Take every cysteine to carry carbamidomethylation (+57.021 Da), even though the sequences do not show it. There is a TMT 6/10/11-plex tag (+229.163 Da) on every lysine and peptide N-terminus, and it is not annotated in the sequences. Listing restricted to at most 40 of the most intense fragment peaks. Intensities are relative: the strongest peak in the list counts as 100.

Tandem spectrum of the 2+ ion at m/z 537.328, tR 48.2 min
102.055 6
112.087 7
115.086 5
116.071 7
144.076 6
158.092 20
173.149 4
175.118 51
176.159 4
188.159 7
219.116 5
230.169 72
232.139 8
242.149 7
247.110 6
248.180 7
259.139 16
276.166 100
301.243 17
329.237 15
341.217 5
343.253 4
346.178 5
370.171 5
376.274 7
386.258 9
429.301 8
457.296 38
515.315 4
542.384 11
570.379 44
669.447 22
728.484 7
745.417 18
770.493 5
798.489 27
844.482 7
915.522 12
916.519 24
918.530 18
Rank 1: VGAIVETR - 99%
Modifications: only the fixed ones; Formula: C44[13C]4H85N12[15N]O14; Calculated mass: 1072.6443 Da; Matched intensity: 77%; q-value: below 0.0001; Protein match: AT-rich interactive domain-containing protein 4A (Arid4a, F8VPQ2); Protein positions: 62-69; Taxon: Mus musculus; Observed mass: 1072.641 Da; Residues whose order the peaks leave open: none
Labelled peaks:
102.055 6 imm. E
112.087 7 imm. R-NH3
115.086 5 ?
116.071 7 ?
144.076 6 ?
158.092 20 y1-NH3
173.149 4 ?
175.118 51 y1
176.159 4 ?
188.159 7 ?
219.116 5 ?
230.169 72 cleaved tag
232.139 8 ?
242.149 7 internal-GAI
247.110 6 ?
248.180 7 ?
259.139 16 y2-NH3
276.166 100 y2
301.243 17 a1
329.237 15 b1
341.217 5 internal-GAIV
343.253 4 ?
346.178 5 ?
370.171 5 ?
376.274 7 ?
386.258 9 b2
429.301 8 a3
457.296 38 b3
515.315 4 ?
542.384 11 a4
570.379 44 b4
669.447 22 b5
728.484 7 ?
745.417 18 y7
770.493 5 a6
798.489 27 b6
844.482 7 ?
915.522 12 ?
916.519 24 ?
918.530 18 ?

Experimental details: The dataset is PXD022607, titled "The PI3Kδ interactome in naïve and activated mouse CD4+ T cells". Origin (species): Mus musculus. Recorded for this sample: material: CD4+ T cell blasts; extract: streptavidin affinity purification; mixed: p110δ-AviTag vs control pull-down, unstimulated vs TCR-stimulated. Enzymatic digestion was performed using trypsin. Fragment spectra were generated by HCD and measured on Q Exactive Plus.